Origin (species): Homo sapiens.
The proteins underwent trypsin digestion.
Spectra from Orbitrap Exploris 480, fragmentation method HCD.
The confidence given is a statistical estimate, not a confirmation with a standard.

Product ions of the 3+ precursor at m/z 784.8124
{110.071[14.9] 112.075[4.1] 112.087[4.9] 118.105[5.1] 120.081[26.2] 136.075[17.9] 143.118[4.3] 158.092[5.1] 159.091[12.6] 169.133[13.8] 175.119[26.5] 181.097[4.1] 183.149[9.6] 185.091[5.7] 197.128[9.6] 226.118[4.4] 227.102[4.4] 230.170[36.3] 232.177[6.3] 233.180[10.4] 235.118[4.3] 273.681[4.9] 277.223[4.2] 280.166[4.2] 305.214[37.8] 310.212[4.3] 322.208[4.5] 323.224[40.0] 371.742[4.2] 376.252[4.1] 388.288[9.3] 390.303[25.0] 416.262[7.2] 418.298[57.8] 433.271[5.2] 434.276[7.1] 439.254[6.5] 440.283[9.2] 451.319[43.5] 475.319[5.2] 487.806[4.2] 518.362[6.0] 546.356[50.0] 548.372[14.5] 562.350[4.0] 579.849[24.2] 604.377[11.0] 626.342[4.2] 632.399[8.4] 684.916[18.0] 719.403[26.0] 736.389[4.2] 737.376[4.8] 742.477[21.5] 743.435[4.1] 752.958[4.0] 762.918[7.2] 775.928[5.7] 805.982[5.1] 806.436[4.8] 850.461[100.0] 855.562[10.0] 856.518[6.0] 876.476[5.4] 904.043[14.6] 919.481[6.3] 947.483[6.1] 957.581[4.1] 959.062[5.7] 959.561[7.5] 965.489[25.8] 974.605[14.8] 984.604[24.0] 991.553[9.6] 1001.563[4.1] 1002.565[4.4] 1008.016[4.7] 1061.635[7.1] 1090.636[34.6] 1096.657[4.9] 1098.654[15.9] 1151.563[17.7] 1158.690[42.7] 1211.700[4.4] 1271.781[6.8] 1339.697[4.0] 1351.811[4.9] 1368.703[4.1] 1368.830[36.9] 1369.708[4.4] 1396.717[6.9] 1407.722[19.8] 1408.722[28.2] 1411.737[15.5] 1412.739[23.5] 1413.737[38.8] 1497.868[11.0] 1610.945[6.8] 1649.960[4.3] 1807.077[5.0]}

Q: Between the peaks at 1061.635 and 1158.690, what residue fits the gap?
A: With a residue mass of 97.053, proline (P) matches the gap of 97.055.

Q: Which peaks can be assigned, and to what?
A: 112.087 [R-NH3 immonium], 158.092 [y1-NH3+], 175.119 [y1+], 305.214 [cleaved tag], 310.212 [internal PVL], 390.303 [a1+], 418.298 [b1+], 439.254 [internal PVLQ(+0.98)], 487.806 [y7++], 518.362 [a2+], 546.356 [b2+], 579.849 [y9++], 684.916 [y11++], 742.477 [b4+], 805.982 [y13++], 855.562 [b5+], 904.043 [y15++], 957.581 [y7-NH3+], 959.062 [y16-H2O++], 959.561 [y16-NH3++], 974.605 [y7+], 984.604 [b6+], 1061.635 [y8+], 1158.690 [y9+], 1271.781 [y10+], 1351.811 [y11-NH3+], 1368.830 [y11+], 1497.868 [y12+], 1610.945 [y13+], 1807.077 [y15+]

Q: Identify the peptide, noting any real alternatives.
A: (+304.21)-LQPVLQ(+0.98)PLPSPGVGGK(+304.21)R
Confidence: confident

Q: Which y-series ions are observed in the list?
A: y1, y7, y8, y9, y10, y11, y12, y13 and y15.

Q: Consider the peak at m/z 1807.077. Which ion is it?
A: Peak at m/z 1807.077, assigned y15+: the last 15 residues (PVLQPLPSPGVGGKR), charge 1+.

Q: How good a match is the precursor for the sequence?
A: The calculated m/z equals 784.8135; accordingly, the error equals -1.4 ppm.